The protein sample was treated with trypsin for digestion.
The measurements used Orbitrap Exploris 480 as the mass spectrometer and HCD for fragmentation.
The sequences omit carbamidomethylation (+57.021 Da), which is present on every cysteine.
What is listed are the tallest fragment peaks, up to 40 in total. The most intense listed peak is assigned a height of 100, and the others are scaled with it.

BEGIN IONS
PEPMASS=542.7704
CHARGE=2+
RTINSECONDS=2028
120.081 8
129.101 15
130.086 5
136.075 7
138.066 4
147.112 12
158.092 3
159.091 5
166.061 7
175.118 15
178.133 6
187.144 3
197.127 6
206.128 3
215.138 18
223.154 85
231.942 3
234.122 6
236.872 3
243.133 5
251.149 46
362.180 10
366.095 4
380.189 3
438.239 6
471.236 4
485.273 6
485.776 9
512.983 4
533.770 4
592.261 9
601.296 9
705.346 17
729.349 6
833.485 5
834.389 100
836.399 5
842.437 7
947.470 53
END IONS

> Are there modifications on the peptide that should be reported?
Negative.

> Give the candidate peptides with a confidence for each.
{"HIELCWAR": 0.99}

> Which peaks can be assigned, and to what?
{"y1": 175.118, "y4": 592.261, "y5": 705.346, "y6": 834.389, "y7": 947.470, "b2": 251.149, "b3": 380.189, "y1-17": 158.092, "b3-18": 362.180, "a2": 223.154, "precursor-18^2": 533.770, "int(IE-28)": 215.138, "int(IE)": 243.133, "imm W": 159.091}

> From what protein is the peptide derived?
CXXC-type zinc finger protein 1 (cfp-1, Q9XUE7), residues 288 to 295.

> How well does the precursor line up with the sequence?
The error is -2.0 ppm relative to the theoretical m/z of 542.7715.

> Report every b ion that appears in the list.
b2 and b3.